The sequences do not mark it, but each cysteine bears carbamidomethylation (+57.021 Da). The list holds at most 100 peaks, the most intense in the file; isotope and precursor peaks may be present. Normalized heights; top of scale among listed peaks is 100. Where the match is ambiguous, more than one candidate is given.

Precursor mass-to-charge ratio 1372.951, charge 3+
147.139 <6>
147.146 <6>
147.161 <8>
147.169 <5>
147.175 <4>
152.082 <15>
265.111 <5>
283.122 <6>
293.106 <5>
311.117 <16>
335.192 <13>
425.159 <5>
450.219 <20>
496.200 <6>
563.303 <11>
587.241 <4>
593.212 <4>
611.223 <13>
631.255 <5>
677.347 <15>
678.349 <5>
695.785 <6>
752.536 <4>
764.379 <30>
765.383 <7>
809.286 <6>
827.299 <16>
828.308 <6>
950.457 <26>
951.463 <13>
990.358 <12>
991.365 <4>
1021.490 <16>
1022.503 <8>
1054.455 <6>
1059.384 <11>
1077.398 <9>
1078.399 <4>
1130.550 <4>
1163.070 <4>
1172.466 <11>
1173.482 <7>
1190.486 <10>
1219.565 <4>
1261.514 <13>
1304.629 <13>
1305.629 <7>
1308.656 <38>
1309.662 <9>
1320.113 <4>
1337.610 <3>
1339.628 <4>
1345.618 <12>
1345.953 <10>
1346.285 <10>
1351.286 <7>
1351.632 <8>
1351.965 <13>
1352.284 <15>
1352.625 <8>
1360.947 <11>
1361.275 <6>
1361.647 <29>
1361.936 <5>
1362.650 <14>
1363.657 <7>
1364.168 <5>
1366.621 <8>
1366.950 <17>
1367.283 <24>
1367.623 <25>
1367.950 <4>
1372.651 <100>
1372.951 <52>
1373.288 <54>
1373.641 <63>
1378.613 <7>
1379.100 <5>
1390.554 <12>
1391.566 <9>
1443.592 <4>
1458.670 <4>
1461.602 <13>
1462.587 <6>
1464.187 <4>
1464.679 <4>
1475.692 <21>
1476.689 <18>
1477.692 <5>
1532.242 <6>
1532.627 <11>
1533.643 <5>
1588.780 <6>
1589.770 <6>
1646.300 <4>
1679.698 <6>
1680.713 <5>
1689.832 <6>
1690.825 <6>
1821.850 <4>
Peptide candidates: {"[Acetyl]-HMNADTDYSIAEAAFNKGETAM[Oxidation]TINGPWAWSNIDTSK with an M+1 precursor": 0.99}
Bond coverage: 26 of 36
Taxon: Escherichia coli
Order not shown by the fragments: H1-M2, T6-D7, N16-E19, T20-M22, P27-W28, T35-K37
Matched peaks: 152.082 (a1) | 283.122 (a2) | 293.106 (b2-H2O) | 311.117 (b2) | 335.192 (y3) | 425.159 (b3) | 450.219 (y4) | 496.200 (b4) | 563.303 (y5) | 593.212 (b5-H2O) | 611.223 (b5) | 631.255 (b11++) | 677.347 (y6) | 678.349 (y6 M+1) | 695.785 (b12++) | 764.379 (y7) | 765.383 (y7 M+1) | 809.286 (b7-H2O) | 827.299 (b7) | 828.308 (b7 M+1) | 950.457 (y8) | 951.463 (y8 M+1) | 990.358 (b8) | 991.365 (b8 M+1) | 1021.490 (y9) | 1054.455 (b19++) | 1059.384 (b9-H2O) | 1077.398 (b9) | 1078.399 (b9 M+1) | 1172.466 (b10-H2O) | 1190.486 (b10) | 1261.514 (b11) | 1304.629 (y11) | 1305.629 (y11 M+1) | 1351.286 (precursor-CH4SO+++) | 1361.647 (y12) | 1362.650 (y12 M+1) | 1363.657 (y12 M+2) | 1366.621 (precursor-H2O+++) | 1366.950 (precursor-H2O+++ M+1) | 1367.283 (precursor-H2O+++ M+2) | 1367.623 (precursor-H2O+++ M+3) | 1390.554 (b12) | 1391.566 (b12 M+1) | 1443.592 (b13-H2O) | 1458.670 (y13-NH3) | 1461.602 (b13) | 1475.692 (y13) | 1476.689 (y13 M+1) | 1477.692 (y13 M+2) | 1532.627 (b14) | 1533.643 (b14 M+1) | 1588.780 (y14) | 1589.770 (y14 M+1) | 1679.698 (b15) | 1680.713 (b15 M+1) | 1689.832 (y15) | 1690.825 (y15 M+1)

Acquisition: The specimen is from Homo sapiens. Recorded for this sample: material: recombinant DNMT3A1 (1-427) in complex with H3Kc36me2 nucleosomes; treatment: EDC/sulfo-NHS cross-linking; extract: gel bands above DNMT3A1 1-427, tryptic digest. Digestion enzyme: trypsin. Instrument of acquisition: Orbitrap Fusion Lumos.